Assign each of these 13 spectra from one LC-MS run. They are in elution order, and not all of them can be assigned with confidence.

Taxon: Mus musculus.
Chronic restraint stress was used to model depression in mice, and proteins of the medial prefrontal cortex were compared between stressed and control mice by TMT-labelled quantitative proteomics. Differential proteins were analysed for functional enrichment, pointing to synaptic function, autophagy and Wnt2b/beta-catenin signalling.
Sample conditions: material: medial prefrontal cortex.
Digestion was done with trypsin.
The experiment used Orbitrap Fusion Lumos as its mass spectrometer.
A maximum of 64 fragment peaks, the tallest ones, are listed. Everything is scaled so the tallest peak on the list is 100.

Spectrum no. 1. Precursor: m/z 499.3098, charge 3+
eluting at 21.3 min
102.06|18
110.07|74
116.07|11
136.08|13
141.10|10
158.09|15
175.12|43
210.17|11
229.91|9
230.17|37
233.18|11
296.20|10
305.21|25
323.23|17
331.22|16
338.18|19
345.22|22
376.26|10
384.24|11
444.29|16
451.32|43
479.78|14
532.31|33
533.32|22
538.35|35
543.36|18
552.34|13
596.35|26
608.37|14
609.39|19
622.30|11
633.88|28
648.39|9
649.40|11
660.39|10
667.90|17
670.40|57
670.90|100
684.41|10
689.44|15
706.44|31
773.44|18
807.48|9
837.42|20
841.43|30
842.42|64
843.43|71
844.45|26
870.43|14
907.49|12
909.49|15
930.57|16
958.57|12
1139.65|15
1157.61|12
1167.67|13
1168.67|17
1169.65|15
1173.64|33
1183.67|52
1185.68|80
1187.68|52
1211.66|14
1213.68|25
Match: [+304.2071]-RVETPASK[+304.2071]
How sure: strong, 90%
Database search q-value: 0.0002
Measured neutral mass: 1494.908 Da
Order not shown by the fragments: R1-E3
Labelled peaks:
immonium E: 102.06
intact tag: 305.21
b3++: 345.22
y1: 451.32
b6++: 479.78
y2: 538.35
b2-NH3: 543.36
y3: 609.39
b3: 689.44
y4: 706.44
b4-NH3: 773.44
y5: 807.48
a6: 930.57
b6: 958.57

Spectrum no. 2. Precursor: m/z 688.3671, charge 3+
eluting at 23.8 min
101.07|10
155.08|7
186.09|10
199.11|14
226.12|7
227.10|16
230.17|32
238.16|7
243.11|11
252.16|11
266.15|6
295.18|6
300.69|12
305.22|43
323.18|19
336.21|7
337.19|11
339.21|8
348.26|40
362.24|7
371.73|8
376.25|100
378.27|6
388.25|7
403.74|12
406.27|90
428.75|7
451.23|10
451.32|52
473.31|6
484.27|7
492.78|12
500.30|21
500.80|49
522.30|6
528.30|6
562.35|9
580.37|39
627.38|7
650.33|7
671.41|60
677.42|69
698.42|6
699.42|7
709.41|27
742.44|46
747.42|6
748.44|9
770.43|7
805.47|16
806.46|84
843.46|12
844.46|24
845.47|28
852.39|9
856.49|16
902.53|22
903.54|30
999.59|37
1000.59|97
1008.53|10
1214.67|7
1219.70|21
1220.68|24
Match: [+304.2071]-TPPAANQASDPEEK[+304.2071]
How sure: strong, 90%
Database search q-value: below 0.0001
Measured neutral mass: 2062.079 Da
Order not shown by the fragments: P2-A4, Q7-A8, S9-D10
Labelled peaks:
immonium Q: 101.07
int. PPA: 266.15
intact tag: 305.22
int. PPAA: 337.19
a1: 378.27
y4++: 403.74
b1: 406.27
int. PPAAN: 451.23
y1: 451.32
y2-H2O: 562.35
y2: 580.37
b4: 671.41
y3: 709.41
b5: 742.44
y4: 806.46
b6: 856.49
y6: 1008.53

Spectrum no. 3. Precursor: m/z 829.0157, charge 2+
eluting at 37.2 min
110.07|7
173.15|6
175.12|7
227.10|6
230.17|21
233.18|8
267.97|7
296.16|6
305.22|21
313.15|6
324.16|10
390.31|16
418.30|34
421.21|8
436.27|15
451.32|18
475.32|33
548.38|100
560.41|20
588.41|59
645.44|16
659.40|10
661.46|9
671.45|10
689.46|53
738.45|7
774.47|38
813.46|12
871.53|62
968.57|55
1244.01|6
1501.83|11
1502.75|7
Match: [+304.2071]-LGLTPPPEPK[+304.2071]
How sure: very strong, 99%
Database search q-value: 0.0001
Measured neutral mass: 1656.017 Da
Order not shown by the fragments: P7-E8
Labelled peaks:
int. PE: 227.10
int. TPP: 296.16
intact tag: 305.22
int. PPE: 324.16
a1: 390.31
b1: 418.30
int. PPPE: 421.21
y5++: 436.27
y1: 451.32
b2: 475.32
y2: 548.38
a3: 560.41
b3: 588.41
y3-H2O: 659.40
a4: 661.46
b4-H2O: 671.45
b4: 689.46
y4: 774.47
y5: 871.53
y6: 968.57

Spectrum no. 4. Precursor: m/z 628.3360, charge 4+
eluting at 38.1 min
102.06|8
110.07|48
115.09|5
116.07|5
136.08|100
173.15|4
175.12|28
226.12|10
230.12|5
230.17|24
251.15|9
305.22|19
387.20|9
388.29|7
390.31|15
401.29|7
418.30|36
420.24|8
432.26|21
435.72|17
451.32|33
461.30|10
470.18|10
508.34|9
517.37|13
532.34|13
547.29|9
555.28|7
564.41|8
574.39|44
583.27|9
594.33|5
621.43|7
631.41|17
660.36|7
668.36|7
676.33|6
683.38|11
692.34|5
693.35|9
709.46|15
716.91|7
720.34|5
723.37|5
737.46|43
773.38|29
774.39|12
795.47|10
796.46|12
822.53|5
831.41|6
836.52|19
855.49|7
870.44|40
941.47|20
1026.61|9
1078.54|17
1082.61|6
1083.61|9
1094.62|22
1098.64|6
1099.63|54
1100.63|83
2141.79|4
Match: [+304.2071]-IVGYIAC[+57.0215]THLHAPPEDSAVR
How sure: very strong, 99%
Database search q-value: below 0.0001
Measured neutral mass: 2509.315 Da
Order not shown by the fragments: I5-H9, S17-V19
Labelled peaks:
immonium E: 102.06
immonium H: 110.07
immonium Y: 136.08
y1: 175.12
int. HL: 251.15
intact tag: 305.22
y7++: 387.20
a1: 390.31
b1: 418.30
y4: 432.26
y8++: 435.72
int. AC[+57.0215]TH: 470.18
b2: 517.37
y5: 547.29
b3: 574.39
b9++: 660.36
y6: 676.33
a4: 709.46
b10++: 716.91
b4: 737.46
y7: 773.38
y8: 870.44
y9: 941.47
y10: 1078.54

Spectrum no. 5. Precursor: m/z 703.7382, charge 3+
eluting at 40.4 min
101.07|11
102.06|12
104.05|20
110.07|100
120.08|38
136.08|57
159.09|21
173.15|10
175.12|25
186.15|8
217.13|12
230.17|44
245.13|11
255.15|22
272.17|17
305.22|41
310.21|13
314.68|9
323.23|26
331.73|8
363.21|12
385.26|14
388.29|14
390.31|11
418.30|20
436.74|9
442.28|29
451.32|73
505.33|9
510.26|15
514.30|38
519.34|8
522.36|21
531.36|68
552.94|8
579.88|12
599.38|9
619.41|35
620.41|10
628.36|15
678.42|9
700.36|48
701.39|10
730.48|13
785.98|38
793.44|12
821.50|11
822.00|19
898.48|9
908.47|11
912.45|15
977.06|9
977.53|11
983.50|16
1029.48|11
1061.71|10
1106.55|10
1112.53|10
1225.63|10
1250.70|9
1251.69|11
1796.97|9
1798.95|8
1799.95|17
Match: [+304.2071]-FK[+304.2071]LEAPDADELPR
How sure: very strong, 99%
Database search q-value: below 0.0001
Measured neutral mass: 2108.193 Da
Order not shown by the fragments: F1-L3, E4-A5, P6-D7, A8-D9
Labelled peaks:
immonium E: 102.06
immonium F: 120.08
y1: 175.12
y2-NH3: 255.15
y2: 272.17
intact tag: 305.22
y3: 385.26
y4: 514.30
b5++: 599.38
y6: 700.36
y8: 912.45
y10: 1112.53

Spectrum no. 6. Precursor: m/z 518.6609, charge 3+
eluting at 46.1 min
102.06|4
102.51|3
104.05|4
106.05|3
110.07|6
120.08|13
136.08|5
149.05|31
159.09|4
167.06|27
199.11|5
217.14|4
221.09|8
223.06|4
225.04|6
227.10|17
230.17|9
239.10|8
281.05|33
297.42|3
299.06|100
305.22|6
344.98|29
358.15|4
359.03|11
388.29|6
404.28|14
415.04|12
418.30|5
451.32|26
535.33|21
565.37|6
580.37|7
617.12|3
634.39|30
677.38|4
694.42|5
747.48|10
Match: [+304.2071]-VMVILNEK[+304.2071]
How sure: very strong, 99%
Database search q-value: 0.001
Measured neutral mass: 1552.961 Da
Order not shown by the fragments: none
Labelled peaks:
immonium E: 102.06
immonium M: 104.05
intact tag: 305.22
b1: 404.28
y1: 451.32
b2: 535.33
y2: 580.37
b3: 634.39
y3-NH3: 677.38
y3: 694.42
b4: 747.48

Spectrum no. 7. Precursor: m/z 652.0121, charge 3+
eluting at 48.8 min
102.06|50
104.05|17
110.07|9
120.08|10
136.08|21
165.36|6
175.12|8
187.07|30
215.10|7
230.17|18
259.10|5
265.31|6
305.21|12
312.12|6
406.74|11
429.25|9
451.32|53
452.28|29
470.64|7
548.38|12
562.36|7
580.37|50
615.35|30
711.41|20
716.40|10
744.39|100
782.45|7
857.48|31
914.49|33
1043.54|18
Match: [+304.2071]-FYELGEEAMEK[+304.2071]
How sure: very strong, 99%
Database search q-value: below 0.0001
Measured neutral mass: 1953.014 Da
Order not shown by the fragments: none
Labelled peaks:
immonium E: 102.06
immonium M: 104.05
immonium F: 120.08
immonium Y: 136.08
int. GE: 187.07
intact tag: 305.21
y1: 451.32
b1: 452.28
y2-H2O: 562.36
y2: 580.37
b2: 615.35
y3: 711.41
a3: 716.40
b3: 744.39
y4: 782.45
b4: 857.48
b5: 914.49
b6: 1043.54

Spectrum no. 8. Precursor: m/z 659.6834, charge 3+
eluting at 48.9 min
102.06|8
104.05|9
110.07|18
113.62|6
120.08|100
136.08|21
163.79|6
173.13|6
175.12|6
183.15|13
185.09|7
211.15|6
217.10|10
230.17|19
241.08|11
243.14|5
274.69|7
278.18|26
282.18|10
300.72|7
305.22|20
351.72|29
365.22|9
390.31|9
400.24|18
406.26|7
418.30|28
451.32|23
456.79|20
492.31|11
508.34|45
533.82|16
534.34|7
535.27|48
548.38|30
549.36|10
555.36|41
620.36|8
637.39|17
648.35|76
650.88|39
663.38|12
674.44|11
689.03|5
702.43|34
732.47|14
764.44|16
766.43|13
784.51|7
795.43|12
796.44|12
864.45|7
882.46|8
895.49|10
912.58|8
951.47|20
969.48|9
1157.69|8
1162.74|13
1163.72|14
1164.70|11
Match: [+304.2071]-DDIFSSLEEEGK[+304.2071]
How sure: very strong, 99%
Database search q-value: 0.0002
Measured neutral mass: 1976.028 Da
Order not shown by the fragments: D1-D2
Labelled peaks:
immonium E: 102.06
immonium F: 120.08
intact tag: 305.22
y1: 451.32
y2: 508.34
b2: 535.27
a3: 620.36
y3: 637.39
b3: 648.35
y4: 766.43
b4: 795.43
b5-H2O: 864.45
b5: 882.46
y5: 895.49
b6-H2O: 951.47
b6: 969.48

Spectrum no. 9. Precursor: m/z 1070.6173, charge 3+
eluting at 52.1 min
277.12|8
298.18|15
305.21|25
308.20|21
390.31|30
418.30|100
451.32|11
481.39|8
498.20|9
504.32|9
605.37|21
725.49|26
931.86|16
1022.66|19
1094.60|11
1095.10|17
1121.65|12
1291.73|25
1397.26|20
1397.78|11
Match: [+304.2071]-LPPLPVTPGMEGAGVVVAVGEGVGDRK[+304.2071]
How sure: weak, 60%
Measured neutral mass: 3208.830 Da
Labelled peaks:
int. PVT: 298.18
intact tag: 305.21
int. PPL: 308.20
a1: 390.31
b1: 418.30
y1: 451.32
int. PPLPV: 504.32
b4: 725.49
b7: 1022.66
y20++: 1094.60
y20++ 13C: 1095.10
y10: 1291.73

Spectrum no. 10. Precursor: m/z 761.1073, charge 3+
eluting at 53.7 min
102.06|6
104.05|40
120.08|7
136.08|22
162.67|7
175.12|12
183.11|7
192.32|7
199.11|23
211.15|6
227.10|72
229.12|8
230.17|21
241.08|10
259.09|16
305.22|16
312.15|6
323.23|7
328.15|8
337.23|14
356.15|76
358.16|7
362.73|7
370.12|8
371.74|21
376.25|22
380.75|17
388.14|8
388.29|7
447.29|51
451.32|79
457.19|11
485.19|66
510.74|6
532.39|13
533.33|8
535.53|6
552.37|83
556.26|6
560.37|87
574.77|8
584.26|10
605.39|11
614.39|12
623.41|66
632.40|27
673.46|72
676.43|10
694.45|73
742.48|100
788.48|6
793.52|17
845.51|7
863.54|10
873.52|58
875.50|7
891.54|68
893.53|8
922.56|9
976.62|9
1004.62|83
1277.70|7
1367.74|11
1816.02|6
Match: [+304.2071]-AAILSMLPEEEVAATK[+304.2071]
How sure: very strong, 99%
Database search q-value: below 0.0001
Measured neutral mass: 2280.300 Da
Order not shown by the fragments: S5-M6, P8-E10
Labelled peaks:
immonium E: 102.06
immonium M: 104.05
int. PE-CO: 199.11
int. LP: 211.15
int. PE: 227.10
int. EE-H2O: 241.08
int. EE: 259.09
intact tag: 305.22
int. PEE: 356.15
int. EEV: 358.16
int. EEE-H2O: 370.12
b1: 376.25
int. EEE: 388.14
b2: 447.29
y1: 451.32
int. PEEE: 485.19
a3: 532.39
y2: 552.37
b3: 560.37
int. PEEEV: 584.26
y3-H2O: 605.39
y3: 623.41
b4: 673.46
y4-H2O: 676.43
y4: 694.45
b5-H2O: 742.48
y5: 793.52
a6: 863.54
b6-H2O: 873.52
b6: 891.54
y6: 922.56
a7: 976.62
b7: 1004.62
y9: 1277.70

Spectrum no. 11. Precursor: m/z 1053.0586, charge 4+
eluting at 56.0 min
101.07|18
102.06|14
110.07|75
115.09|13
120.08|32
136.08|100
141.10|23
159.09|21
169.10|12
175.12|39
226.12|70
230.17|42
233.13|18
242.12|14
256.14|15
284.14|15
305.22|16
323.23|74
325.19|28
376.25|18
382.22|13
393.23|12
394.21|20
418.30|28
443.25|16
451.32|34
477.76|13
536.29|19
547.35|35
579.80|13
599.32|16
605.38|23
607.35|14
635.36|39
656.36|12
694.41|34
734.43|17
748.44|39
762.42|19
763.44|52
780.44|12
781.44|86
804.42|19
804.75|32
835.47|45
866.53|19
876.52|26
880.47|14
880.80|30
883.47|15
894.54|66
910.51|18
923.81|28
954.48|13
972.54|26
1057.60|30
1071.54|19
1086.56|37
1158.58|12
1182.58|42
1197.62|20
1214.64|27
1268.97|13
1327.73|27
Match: [+304.2071]-AC[+57.0215]VIHGTDLK[+304.2071]DFTSEQIDEILQNHTEIVFAR with an M+1 precursor
How sure: strong, 90%
Measured neutral mass: 4208.205 Da (M+1 peak)
Order not shown by the fragments: G6-D8, L9-T13, S14-Q16, I17-D18, E19-I20, I27-V28, F29-A30
Labelled peaks:
immonium Q: 101.07
immonium E: 102.06
immonium H: 110.07
immonium F: 120.08
y1: 175.12
intact tag: 305.22
b1: 376.25
y3: 393.23
b5++: 443.25
y8-H2O++: 477.76
b2: 536.29
b8++: 579.80
y10-NH3++: 599.32
y5: 605.38
a3: 607.35
b3: 635.36
y6: 734.43
b4: 748.44
b16+++: 804.42
b16+++ 13C: 804.75
y7: 835.47
b18+++: 880.47
b18+++ 13C: 880.80
y8: 972.54
y18++: 1071.54
y9: 1086.56
b8: 1158.58
y10-NH3: 1197.62
y10: 1214.64
y11: 1327.73

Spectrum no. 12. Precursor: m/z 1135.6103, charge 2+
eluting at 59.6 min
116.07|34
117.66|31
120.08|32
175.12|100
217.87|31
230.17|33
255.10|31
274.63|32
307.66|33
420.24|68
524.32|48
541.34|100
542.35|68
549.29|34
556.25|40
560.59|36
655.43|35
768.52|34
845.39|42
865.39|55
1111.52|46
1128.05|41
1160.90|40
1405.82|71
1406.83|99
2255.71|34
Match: [+304.2071]-DENSDYTLFNLIPVGLR
How sure: strong, 90%
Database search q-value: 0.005
Measured neutral mass: 2269.206 Da
Order not shown by the fragments: N3-D5, Y6-I12, P13-L16
Labelled peaks:
immonium F: 120.08
y1: 175.12
b1: 420.24
y5-NH3: 524.32
y5: 541.34
b2: 549.29
b5: 865.39
y12: 1405.82
y12 13C: 1406.83

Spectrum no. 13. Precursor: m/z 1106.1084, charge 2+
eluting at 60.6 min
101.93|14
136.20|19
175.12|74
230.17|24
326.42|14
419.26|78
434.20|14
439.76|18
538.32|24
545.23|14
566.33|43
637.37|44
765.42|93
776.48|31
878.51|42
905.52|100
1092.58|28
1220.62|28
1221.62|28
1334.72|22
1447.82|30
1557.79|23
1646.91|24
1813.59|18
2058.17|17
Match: [+304.2071]-NFAQIIEADEVLLFER
How sure: very strong, 99%
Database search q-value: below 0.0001
Measured neutral mass: 2210.202 Da
Order not shown by the fragments: E7-D9, V11-E15
Labelled peaks:
y1: 175.12
b1: 419.26
y3-NH3: 434.20
b2: 566.33
b3: 637.37
b4: 765.42
y6: 776.48
b5: 878.51
y7: 905.52
y10: 1220.62
y10 13C: 1221.62